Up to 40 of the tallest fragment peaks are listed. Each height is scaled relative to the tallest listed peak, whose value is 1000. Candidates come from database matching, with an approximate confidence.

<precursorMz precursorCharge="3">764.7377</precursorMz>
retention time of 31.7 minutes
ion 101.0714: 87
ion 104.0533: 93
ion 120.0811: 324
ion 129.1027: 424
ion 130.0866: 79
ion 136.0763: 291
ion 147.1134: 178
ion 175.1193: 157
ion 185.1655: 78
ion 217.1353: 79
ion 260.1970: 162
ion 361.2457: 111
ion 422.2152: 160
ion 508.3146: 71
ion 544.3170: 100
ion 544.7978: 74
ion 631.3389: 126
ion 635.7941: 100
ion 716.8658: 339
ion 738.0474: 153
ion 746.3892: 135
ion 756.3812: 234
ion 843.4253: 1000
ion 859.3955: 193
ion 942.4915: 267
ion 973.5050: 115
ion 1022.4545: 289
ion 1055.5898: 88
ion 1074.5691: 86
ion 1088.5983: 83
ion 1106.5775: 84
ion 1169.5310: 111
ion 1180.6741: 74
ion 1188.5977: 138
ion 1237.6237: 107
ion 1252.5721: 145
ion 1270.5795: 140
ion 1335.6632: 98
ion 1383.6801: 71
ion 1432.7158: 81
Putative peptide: AAKYLQTSVSGMIVPDDIVER
Certainty: 0.90
Modified residues: none
Error: +3.5 ppm
Cleavages seen: 6 of 20
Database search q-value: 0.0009
Order not fixed by the main ion series: A1-G11, P15-D16, D17-E20
Peak identities: y1+ = 175.1193, y5+ = 631.3389, y7+ = 843.4253, y7++ = 422.2152, y8+ = 942.4915, y9+ = 1055.5898, b11+ = 1106.5775, b12+ = 1237.6237, b11-H2O++ = 544.7978, b14-NH3++ = 716.8658, Imm-Q = 101.0714, Imm-M = 104.0533, Imm-Y = 136.0763

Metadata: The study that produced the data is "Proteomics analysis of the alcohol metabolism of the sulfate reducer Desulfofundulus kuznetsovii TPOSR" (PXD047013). The biological material was derived from Desulfofundulus sp. TPOSR. The sample: strain: TPOSR (DSM 110707); genome: GCF_011393055.1; material: cells; treatment: lactate (20 mM) as electron donor; time: mid-exponential phase. For digestion, trypsin was used. Note that the data were acquired on Orbitrap Exploris 480 with HCD fragmentation.